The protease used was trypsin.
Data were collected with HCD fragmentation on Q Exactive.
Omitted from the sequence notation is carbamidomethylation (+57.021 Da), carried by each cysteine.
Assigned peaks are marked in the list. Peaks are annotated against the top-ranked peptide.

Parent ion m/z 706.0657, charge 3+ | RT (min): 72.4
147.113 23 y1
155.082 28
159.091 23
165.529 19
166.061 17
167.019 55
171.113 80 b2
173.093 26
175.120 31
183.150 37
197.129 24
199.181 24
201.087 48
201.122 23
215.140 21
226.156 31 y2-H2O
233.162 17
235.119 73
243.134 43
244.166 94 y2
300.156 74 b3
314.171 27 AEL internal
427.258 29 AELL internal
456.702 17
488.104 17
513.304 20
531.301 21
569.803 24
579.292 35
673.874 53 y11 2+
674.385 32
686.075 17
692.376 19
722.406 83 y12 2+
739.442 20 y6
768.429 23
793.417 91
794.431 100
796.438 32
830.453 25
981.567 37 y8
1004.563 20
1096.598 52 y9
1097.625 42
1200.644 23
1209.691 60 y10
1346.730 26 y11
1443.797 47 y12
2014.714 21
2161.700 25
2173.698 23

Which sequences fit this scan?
{"VAELLFPHLDIERPELPK": "99%"}

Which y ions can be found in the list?
y1, y2, y6, y8, y9, y10, y11 and y12.

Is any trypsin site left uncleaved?
There are none.

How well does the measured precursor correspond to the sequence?
That is an error of +1.2 ppm, since the calculated m/z is 706.0649.

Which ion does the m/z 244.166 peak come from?
m/z 244.166 is due to y2, that is, the last 2 residues (PK), charge 1+.